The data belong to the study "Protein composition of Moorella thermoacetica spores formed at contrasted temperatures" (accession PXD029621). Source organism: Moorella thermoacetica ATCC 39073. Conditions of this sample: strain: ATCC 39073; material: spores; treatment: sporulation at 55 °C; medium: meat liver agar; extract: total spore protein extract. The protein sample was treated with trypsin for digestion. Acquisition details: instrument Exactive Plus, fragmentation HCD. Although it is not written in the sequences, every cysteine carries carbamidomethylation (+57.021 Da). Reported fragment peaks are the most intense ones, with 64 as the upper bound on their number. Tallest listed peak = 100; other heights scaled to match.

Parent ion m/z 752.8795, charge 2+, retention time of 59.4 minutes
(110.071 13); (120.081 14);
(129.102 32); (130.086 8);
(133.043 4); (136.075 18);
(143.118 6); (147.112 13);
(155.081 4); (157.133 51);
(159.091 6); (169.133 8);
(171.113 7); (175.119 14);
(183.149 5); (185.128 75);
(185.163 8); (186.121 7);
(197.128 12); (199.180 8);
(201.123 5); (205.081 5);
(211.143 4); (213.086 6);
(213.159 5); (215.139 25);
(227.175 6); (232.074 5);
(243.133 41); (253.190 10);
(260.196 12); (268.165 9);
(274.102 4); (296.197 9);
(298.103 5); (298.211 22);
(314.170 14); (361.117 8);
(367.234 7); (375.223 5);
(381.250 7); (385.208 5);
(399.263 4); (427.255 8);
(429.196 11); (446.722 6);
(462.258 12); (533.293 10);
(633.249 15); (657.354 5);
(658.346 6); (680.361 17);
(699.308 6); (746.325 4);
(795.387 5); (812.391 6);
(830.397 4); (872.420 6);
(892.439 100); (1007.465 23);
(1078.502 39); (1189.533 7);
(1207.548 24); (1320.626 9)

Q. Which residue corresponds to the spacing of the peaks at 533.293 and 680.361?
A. The separation is 147.068, consistent with phenylalanine (F) at residue mass 147.068.

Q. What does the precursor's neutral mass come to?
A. (m/z − 1.00728) × 2 = 1503.744 Da.

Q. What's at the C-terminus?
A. K = lysine.

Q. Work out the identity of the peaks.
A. Imm-F at 120.081, y(1)-H2O at 129.102, y(1)-NH3 at 130.086, y(1) at 147.112, a(2) at 157.133, b(2) at 185.128, int(LL-CO) at 199.180, int(DP) at 213.086, int(LE-CO) at 215.139, int(LL) at 227.175, int(LE) at 243.133, y(2) at 260.196, int(ASD) at 274.102, b(3) at 298.211, int(LEA) at 314.170, y(3) at 375.223, b(4) at 427.255, int(LEAD) at 429.196, y(8)²⁺ at 446.722, y(4) at 462.258, y(5) at 533.293, int(PDFASD) at 633.249, y(6) at 680.361, y(7) at 795.387, y(8) at 892.439, y(9) at 1007.465, y(10) at 1078.502, y(11)-H2O at 1189.533, y(11) at 1207.548, y(12) at 1320.626

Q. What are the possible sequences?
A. ALLEADPDFASDLK 99%

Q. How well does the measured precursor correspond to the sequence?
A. We calculate m/z 752.8801, so the error is -0.8 ppm.